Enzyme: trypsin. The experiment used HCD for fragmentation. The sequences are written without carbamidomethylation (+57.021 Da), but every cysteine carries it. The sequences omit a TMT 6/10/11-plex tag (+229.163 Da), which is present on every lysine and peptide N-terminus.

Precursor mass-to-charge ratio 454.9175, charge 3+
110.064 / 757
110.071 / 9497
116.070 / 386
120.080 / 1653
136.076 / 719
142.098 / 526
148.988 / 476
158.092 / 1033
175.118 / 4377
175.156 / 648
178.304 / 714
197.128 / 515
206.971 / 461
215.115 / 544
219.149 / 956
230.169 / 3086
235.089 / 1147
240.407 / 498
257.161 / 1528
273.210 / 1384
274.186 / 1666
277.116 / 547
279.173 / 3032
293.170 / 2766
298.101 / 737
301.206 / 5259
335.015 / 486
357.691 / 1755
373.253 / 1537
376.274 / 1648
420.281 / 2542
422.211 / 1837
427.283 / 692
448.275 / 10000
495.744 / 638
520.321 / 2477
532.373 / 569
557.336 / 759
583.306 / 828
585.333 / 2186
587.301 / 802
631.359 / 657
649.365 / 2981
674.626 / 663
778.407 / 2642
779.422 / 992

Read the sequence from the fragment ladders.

A neutral mass of 1361.731 Da follows from the precursor at m/z 454.9175 with charge 3+.

The y series goes from the C-terminus, and its starting value is water plus a proton (19.018):
y1 175.118: +156.100 = R
y2 274.186: +99.068 = V
y3 373.253: +99.067 = V
y4 520.321: +147.068 = F
y5 649.365: +129.044 = E
y6 778.407: +129.042 = E
From the final y ion to the full peptide (MH+): 584.33 = a gap (residues unknown)

The b-ion series, read from the N-terminus, with a start of 1.007 (one proton):
b1 301.206: +300.199 = A with the terminal +229.16
b2 448.275: +147.069 = F
b3 585.333: +137.058 = H

Peptide match AFHEEFVVR; calc. mass 1361.729 Da.

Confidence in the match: 99%
Fragment matches: 110.071 [imm H], 120.080 [imm F], 158.092 [y1-NH3], 175.118 [y1], 230.169 [tag ion], 257.161 [y2-NH3], 273.210 [a1], 274.186 [y2], 277.116 [internal EF], 293.170 [b3²⁺], 301.206 [b1], 357.691 [b4²⁺], 373.253 [y3], 420.281 [a2], 422.211 [b5²⁺], 448.275 [b2], 495.744 [b6²⁺], 520.321 [y4], 557.336 [a3], 585.333 [b3], 631.359 [y5-H2O], 649.365 [y5], 778.407 [y6]